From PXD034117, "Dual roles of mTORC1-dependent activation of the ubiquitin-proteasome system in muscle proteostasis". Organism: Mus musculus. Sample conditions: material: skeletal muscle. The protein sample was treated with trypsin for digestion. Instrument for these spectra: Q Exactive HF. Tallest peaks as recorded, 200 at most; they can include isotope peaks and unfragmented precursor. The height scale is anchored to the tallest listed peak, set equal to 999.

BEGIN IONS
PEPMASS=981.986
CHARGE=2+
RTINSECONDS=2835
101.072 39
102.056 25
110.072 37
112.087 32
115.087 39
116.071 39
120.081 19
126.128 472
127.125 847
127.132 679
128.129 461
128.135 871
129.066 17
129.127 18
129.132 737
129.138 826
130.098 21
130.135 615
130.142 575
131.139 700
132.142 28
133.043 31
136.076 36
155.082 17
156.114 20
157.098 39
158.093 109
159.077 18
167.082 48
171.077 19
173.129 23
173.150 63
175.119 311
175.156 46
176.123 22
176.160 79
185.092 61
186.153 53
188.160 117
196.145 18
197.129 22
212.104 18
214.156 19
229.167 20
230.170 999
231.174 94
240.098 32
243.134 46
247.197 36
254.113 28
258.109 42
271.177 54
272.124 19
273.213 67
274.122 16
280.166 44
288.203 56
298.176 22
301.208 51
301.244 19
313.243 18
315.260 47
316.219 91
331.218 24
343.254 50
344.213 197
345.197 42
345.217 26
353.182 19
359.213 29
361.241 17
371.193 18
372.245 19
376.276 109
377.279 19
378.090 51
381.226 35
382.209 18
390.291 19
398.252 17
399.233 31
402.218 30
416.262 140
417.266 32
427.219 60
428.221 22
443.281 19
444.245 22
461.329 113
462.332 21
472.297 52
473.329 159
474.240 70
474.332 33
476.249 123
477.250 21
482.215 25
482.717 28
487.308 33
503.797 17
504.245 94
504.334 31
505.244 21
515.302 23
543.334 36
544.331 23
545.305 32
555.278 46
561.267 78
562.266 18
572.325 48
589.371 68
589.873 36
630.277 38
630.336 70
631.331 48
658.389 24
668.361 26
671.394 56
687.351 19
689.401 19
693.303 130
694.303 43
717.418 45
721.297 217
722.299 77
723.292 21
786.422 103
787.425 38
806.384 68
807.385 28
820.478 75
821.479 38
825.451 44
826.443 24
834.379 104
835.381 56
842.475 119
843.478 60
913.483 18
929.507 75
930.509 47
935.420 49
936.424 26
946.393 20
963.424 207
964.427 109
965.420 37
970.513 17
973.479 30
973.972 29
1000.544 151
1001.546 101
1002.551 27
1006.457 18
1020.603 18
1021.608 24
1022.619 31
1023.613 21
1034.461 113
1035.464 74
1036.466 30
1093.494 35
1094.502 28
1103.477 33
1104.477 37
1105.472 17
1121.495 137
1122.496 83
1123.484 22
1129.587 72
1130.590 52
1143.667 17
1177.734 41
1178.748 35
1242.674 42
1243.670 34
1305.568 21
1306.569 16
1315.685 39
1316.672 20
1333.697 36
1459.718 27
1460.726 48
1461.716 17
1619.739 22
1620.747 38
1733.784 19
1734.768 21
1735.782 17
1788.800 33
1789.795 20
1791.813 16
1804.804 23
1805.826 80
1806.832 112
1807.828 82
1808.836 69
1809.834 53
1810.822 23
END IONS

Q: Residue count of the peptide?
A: It contains 15 residues.

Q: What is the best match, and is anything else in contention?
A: (tmt)-NC(cam)GC(cam)LEASPSLEQLR
Certainty: near certain

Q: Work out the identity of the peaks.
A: 175.119: y1+, 288.203: y2+, 416.262: y3+, 545.305: y4+, 658.389: y5+, 842.475: y7+, 929.507: y8+, 1000.544: y9+, 1129.587: y10+, 1242.674: y11+, 1459.718: y13+, 344.213: b1+, 504.245: b2+, 561.267: b3+, 721.297: b4+, 834.379: b5+, 963.424: b6+, 1034.461: b7+, 1121.495: b8+, 1305.568: b10+, 158.093: y1-NH3+, 271.177: y2-NH3+, 398.252: y3-H2O+, 399.233: y3-NH3+, 825.451: y7-NH3+, 946.393: b6-NH3+, 1103.477: b8-H2O+, 1104.477: b8-NH3+, 316.219: a1+, 476.249: a2+, 693.303: a4+, 806.384: a5+, 1093.494: a8+, 973.479: precursor-NH3++, 254.113: SPS-H2O internal, 272.124: SPS internal, 280.166: PSL-H2O internal, 298.176: PSL internal, 353.182: LEQ-H2O internal, 371.193: LEQ internal, 378.090: C(cam)GC(cam) internal, 427.219: PSLE internal, 555.278: PSLEQ internal, 668.361: PSLEQL internal, 101.072: immonium Q, 102.056: immonium E, 112.087: immonium R-NH3, 133.043: immonium C(cam), 230.170: intact tag, 126.128: reporter, 127.125: reporter, 127.132: reporter, 128.129: reporter, 128.135: reporter, 129.127: reporter, 129.132: reporter, 129.138: reporter, 130.135: reporter, 130.142: reporter, 131.139: reporter, 132.142: reporter M+1, 176.123: y1+ M+1, 231.174: intact tag M+1, 345.217: b1+ M+1, 417.266: y3+ M+1, 428.221: PSLE internal M+1, 477.250: a2+ M+1, 505.244: b2+ M+1, 562.266: b3+ M+1, 694.303: a4+ M+1, 722.299: b4+ M+1, 807.385: a5+ M+1, 835.381: b5+ M+1, 843.478: y7+ M+1, 930.509: y8+ M+1, 964.427: b6+ M+1, 973.972: precursor-NH3++ M+1, 1001.546: y9+ M+1, 1002.551: y9+ M+2, 1035.464: b7+ M+1, 1036.466: b7+ M+2, 1094.502: a8+ M+1, 1105.472: b8-NH3+ M+1, 1122.496: b8+ M+1, 1130.590: y10+ M+1, 1243.670: y11+ M+1, 1306.569: b10+ M+1